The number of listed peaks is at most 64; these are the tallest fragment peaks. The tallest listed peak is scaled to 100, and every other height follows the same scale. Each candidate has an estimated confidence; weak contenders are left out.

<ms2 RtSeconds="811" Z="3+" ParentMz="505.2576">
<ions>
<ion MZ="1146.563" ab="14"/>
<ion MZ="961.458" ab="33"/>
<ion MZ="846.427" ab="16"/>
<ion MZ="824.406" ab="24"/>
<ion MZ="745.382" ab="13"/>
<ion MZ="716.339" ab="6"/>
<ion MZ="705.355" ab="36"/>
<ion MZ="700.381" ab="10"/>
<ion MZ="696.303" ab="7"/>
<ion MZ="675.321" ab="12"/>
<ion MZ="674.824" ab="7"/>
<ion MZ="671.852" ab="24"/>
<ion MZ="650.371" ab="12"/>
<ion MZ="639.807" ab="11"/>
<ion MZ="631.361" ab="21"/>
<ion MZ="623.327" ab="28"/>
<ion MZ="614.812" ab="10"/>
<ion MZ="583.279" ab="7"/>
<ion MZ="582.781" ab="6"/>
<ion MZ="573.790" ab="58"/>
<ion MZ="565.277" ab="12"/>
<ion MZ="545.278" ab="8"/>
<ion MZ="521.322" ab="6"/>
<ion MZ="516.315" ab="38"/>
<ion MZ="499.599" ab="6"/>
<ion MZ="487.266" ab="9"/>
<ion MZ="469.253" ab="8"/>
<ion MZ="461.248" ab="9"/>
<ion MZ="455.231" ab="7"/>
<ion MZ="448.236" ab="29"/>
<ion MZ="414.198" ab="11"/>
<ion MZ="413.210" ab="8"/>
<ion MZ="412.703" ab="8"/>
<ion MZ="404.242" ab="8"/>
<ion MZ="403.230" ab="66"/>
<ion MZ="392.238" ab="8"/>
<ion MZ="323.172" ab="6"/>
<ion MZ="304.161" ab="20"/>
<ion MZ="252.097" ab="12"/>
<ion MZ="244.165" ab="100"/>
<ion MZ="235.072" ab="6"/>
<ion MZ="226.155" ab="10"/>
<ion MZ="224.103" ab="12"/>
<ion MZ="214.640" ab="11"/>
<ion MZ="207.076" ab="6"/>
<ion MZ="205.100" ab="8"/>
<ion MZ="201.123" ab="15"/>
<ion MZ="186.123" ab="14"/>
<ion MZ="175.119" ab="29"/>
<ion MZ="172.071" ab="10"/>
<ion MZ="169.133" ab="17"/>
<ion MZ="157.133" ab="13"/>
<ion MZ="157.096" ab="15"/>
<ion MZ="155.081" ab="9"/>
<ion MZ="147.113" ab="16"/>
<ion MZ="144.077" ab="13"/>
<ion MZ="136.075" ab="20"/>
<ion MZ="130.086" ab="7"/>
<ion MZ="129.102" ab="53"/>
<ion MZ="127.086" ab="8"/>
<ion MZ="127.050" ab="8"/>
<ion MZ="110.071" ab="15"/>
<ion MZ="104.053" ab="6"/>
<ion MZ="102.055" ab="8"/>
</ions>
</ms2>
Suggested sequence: NGPVGKDTNDLVER 99%
Theoretical neutral mass: 1512.7532 Da
Bond coverage: 11 of 13
Taxon: Akkermansia muciniphila
Precursor neutral mass: 1512.751 Da
Annotation:
102.055: immonium E
144.077: a2
172.071: b2
175.119: y1
252.097: b3-NH3
304.161: y2
403.230: y3
448.236: y12+++
516.315: y4
545.278: y9++
565.277: y10-NH3++
573.790: y10++
614.812: y11-NH3++
623.327: y11++
671.852: y12++
745.382: y6
846.427: y7
961.458: y8
1146.563: y10

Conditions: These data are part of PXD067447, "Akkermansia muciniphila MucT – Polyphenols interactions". The specimen is from Akkermansia muciniphila ATCC BAA-835. The sample: strain: MucT (ATCC BAA-835); material: cells; medium: basal medium; treatment: vehicle control; time: 21 h. The protease here was trypsin. The fragmentation method was HCD, and the measurements were made on Orbitrap Exploris 480.